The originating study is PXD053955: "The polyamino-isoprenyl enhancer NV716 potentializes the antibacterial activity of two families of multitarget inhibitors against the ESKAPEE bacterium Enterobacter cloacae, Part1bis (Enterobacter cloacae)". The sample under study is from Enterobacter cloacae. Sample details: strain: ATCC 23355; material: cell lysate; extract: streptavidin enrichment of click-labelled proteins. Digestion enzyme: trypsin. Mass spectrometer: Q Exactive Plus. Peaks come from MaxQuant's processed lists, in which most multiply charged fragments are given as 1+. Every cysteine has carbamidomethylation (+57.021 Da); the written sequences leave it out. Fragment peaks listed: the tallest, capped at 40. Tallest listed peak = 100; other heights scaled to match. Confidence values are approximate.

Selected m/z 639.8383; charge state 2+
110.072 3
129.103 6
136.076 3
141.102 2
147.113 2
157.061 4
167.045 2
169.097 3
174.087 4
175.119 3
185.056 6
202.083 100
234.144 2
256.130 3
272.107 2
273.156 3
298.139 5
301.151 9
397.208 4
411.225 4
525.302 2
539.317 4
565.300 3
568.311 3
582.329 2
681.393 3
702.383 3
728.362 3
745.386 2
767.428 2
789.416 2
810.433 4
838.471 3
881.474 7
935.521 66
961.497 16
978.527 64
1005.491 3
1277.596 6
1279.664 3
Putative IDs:
- SNVPAELK[+43.0058]YSK	highly likely, 90%
Elemental formula: C56H91N15O19; Theoretical neutral mass: 1277.6616 Da; Error: +0.4 ppm; Share of listed intensity explained: 69%; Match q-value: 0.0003; Taxon: Enterobacter cloacae; Measured neutral mass: 1277.662 Da; Residues whose order the peaks leave open: S1-N2
Annotation: y1 147.113, y2 234.144, y3 397.208, y4 568.311, y5 681.393, y6 810.433, y7 881.474, y8 978.527, b2 202.083, b3 301.151, y1-H2O 129.103, y8-NH3 961.497, b2-NH3 185.056, a2 174.087, a3 273.156, int PA-CO 141.102, int PA 169.097, int PAE 298.139, int PAEL 411.225, int PAELK[+43.0058] 582.329, int PAELK[+43.0058]Y 745.386, immonium Y 136.076